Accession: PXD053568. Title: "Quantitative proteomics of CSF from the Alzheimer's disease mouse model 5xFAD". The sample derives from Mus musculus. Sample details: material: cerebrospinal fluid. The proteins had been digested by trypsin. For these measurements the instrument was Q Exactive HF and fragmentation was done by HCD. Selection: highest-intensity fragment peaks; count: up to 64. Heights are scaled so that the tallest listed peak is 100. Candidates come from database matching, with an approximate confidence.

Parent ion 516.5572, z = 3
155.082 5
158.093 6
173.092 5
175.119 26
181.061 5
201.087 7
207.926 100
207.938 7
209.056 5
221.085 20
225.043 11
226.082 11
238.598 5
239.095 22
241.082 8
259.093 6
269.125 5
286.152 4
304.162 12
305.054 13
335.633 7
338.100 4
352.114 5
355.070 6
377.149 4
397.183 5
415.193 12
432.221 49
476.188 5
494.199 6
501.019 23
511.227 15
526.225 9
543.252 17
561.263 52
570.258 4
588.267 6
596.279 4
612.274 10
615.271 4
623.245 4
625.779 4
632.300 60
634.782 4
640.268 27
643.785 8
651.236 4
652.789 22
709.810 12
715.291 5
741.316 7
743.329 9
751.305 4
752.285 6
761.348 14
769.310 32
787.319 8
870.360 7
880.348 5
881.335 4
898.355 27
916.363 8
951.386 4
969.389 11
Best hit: ENEREEEAEQER
Confidence: 0.99
Modifications: none
Precursor error: +0.1 ppm
Organism: Mus musculus
Marked peaks:
y1-NH3: 158.093
internal-EA-CO: 173.092
y1: 175.119
internal-EA: 201.087
b2-H2O: 226.082
internal-EE-H2O: 241.082
internal-EE: 259.093
y2-H2O: 286.152
y2: 304.162
y3-NH3: 415.193
y3: 432.221
b4-H2O: 511.227
y4-H2O: 543.252
y4: 561.263
y9(2+): 588.267
y5-NH3: 615.271
y5: 632.300
b5-H2O: 640.268
y10-H2O(2+): 643.785
y10(2+): 652.789
y11(2+): 709.810
y6-H2O: 743.329
y6: 761.348
b6-H2O: 769.310
b6: 787.319
b7-H2O: 898.355
b7: 916.363
b8-H2O: 969.389